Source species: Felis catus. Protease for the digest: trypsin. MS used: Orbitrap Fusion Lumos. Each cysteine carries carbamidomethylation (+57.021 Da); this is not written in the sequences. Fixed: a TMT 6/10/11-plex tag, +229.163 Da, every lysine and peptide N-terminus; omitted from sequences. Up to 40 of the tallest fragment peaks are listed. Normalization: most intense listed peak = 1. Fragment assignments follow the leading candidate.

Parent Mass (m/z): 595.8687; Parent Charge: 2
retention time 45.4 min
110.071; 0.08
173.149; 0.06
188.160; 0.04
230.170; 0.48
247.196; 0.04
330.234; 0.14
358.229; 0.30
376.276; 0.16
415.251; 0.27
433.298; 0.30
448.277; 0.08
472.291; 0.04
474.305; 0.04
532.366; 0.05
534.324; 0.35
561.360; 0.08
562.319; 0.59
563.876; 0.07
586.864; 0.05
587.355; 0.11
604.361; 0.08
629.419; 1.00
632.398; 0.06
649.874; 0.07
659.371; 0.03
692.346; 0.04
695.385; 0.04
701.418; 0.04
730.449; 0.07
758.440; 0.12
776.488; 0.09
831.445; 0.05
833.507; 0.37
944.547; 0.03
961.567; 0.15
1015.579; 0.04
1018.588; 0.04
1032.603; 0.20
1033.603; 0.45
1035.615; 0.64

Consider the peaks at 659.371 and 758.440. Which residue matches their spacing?
The spacing of 99.069 matches valine (V), whose residue mass is 99.068.

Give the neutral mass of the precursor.
(m/z − 1.00728) × 2 = 1189.723 Da.

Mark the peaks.
y1 +K (376.276), y2 +G (433.298), y3 +V (532.366), y4 +P (629.419), y5 +F (776.488), y6 +G (833.507), b1 +Q (358.229), b2 +G (415.251), b3 +F (562.319), b4 +P (659.371), b5 +V (758.440), a1 (330.234), a3 (534.324), a5 (730.449), prec-H2O^2+ (586.864), prec-NH3^2+ (587.355), whole tag (230.170)

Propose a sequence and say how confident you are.
QGFPVGK
How sure: confident, 99%

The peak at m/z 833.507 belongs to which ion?
m/z 833.507 is y6: the last 6 residues (GFPVGK), charge 1+.

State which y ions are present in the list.
y1, y2, y3, y4, y5 and y6.